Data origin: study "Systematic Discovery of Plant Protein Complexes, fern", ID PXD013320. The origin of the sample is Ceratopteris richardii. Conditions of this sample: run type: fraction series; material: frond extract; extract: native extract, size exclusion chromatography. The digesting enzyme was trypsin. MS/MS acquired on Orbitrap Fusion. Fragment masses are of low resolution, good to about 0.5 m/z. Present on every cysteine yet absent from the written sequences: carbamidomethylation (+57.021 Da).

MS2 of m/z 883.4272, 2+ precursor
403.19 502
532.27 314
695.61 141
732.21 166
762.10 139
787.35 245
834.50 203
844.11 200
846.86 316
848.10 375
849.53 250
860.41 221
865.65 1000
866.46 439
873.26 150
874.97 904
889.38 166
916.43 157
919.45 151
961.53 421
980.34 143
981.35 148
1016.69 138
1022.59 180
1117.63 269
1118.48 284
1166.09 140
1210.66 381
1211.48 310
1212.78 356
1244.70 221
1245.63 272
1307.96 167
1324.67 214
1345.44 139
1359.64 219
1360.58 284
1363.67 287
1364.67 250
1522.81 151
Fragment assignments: 403.19 y3; 532.27 y4; 732.21 y6; 916.43 b8-NH3; 980.34 y8; 1016.69 b9-H2O; 1210.66 y10; 1211.48 y10 M+1; 1363.67 b12; 1364.67 b12 M+1
Sequences that fit:
- QNSLLETFTEAEPMR [90%]
PTMs: none
Calculated monoisotopic mass: 1764.8352 Da
Share of listed intensity explained: 24%
Bonds covered: 5 of 14
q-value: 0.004
Precursor neutral mass: 1764.840 Da